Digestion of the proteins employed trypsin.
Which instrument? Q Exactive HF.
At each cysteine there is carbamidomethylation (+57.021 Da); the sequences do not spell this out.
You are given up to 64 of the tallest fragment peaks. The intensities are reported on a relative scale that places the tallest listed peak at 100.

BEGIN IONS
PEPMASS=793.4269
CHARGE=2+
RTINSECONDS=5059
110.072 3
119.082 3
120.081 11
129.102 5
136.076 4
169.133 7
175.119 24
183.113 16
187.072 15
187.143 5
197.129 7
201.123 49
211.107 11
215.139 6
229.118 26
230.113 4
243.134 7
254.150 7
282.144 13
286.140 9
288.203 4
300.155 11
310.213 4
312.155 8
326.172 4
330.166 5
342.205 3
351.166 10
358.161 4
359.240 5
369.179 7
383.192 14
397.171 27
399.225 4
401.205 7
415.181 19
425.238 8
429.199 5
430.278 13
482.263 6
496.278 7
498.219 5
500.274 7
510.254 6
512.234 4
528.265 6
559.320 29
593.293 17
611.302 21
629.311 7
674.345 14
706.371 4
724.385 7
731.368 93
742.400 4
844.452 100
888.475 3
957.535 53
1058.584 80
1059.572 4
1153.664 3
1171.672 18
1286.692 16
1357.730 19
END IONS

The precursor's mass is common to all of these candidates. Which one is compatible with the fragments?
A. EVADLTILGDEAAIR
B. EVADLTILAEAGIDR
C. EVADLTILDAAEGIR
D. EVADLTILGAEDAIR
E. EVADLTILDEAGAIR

Choice A, EVADLTILGDEAAIR.

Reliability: 0.99
Fragment matches:
175.119  y1 +R
288.203  y2 +I
359.240  y3 +A
430.278  y4 +A
559.320  y5 +E
674.345  y6 +D
731.368  y7 +G
844.452  y8 +L
957.535  y9 +I
1058.584  y10 +T
1171.672  y11 +L
1286.692  y12 +D
1357.730  y13 +A
229.118  b2 +EV
300.155  b3 +A
415.181  b4 +D
528.265  b5 +L
629.311  b6 +T
742.400  b7 +I
1153.664  y11-H2O
211.107  b2-H2O
282.144  b3-H2O
397.171  b4-H2O
510.254  b5-H2O
611.302  b6-H2O
724.385  b7-H2O
201.123  a2
500.274  a5
187.072  internal AD
187.143  internal LT-CO
197.129  internal LT-H2O
215.139  internal LT
286.140  internal VAD
312.155  internal DLT-H2O
330.166  internal DLT
399.225  internal VADL
401.205  internal ADLT